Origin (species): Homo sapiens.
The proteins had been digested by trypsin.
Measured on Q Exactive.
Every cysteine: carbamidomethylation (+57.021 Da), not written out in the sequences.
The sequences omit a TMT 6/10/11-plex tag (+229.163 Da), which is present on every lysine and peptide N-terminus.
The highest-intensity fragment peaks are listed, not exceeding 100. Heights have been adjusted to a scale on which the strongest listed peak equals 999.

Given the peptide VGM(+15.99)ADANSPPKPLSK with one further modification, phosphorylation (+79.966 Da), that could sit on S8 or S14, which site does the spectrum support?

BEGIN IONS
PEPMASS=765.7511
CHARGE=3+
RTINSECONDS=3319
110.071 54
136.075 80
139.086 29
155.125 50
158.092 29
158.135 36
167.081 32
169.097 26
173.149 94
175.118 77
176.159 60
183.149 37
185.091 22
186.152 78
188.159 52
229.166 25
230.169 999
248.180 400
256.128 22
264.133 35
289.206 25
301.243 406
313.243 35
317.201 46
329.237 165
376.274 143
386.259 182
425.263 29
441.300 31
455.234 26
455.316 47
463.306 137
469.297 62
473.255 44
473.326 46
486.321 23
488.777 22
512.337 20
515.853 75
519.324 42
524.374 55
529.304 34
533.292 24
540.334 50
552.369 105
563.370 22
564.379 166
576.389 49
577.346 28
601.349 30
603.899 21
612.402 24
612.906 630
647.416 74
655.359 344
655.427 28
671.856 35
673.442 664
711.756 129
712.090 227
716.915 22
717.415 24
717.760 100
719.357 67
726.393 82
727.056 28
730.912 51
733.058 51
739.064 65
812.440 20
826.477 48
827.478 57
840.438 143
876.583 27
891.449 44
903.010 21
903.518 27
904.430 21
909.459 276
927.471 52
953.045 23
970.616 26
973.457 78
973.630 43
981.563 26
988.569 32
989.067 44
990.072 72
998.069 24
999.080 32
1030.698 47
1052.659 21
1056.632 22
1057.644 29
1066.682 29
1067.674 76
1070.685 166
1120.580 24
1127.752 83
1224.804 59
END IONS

It sits on S8: VGM(+15.99)ADANS(+79.97)PPKPLSK. The evidence from y6²⁺ at 564.379, y7²⁺ at 612.906 and y4 at 673.442 fits S8 and not S14.

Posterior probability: 99%
Assignments: 376.274 [y1]; 463.306 [y2]; 576.389 [y3]; 673.442 [y4]; 1030.698 [y5]; 515.853 [y5²⁺]; 1127.752 [y6]; 564.379 [y6²⁺]; 1224.804 [y7]; 612.906 [y7²⁺]; 329.237 [b1]; 386.259 [b2]; 533.292 [b3]; 719.357 [b5]; 904.430 [b7]; 655.427 [y4-H2O]; 603.899 [y7-H2O²⁺]; 647.416 [y8-H3PO4²⁺]; 469.297 [b3-CH4SO]; 540.334 [b4-CH4SO]; 655.359 [b5-CH4SO]; 726.393 [b6-CH4SO]; 840.438 [b7-CH4SO]; 973.457 [b8-H3PO4]; 301.243 [a1]; 552.369 [PPK internal]; 230.169 [tag ion]